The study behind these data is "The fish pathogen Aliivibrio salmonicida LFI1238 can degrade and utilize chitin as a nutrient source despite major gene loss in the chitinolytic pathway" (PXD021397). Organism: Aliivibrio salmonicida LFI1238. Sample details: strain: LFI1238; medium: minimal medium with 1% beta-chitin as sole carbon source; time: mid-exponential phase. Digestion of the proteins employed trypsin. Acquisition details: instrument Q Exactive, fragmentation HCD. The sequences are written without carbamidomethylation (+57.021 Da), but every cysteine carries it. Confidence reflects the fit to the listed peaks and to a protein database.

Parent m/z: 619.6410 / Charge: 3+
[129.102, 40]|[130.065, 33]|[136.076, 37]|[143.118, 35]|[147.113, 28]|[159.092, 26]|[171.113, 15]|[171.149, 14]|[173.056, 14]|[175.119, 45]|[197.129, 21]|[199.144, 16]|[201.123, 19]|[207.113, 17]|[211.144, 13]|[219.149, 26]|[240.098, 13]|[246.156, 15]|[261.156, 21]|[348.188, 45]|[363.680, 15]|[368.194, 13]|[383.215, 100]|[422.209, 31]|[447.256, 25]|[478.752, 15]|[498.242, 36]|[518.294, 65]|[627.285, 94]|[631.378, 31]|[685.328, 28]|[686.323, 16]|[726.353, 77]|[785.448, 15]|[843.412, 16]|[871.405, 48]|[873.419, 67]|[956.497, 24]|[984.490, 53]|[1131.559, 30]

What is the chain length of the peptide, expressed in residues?
15 residues long.

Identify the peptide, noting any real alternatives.
GDQIRDWLFVEDHAR (0.99)

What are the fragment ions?
175.119: y1; 246.156: y2; 383.215: y3; 498.242: y4; 627.285: y5; 726.353: y6; 363.680: y6 2+; 873.419: y7; 173.056: b2; 685.328: b6; 871.405: b7; 984.490: b8; 1131.559: b9; 843.412: a7; 956.497: a8; 159.092: immonium W

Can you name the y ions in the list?
y1, y2, y3, y4, y5, y6 and y7.

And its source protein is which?
dTDP-glucose 4,6-dehydratase (rmlB, B6EHC6), residues 233 to 247.

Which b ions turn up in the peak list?
b2, b6, b7, b8 and b9.

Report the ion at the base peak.
The peak at m/z 383.215 is y3: the last 3 residues (HAR), charge 1+.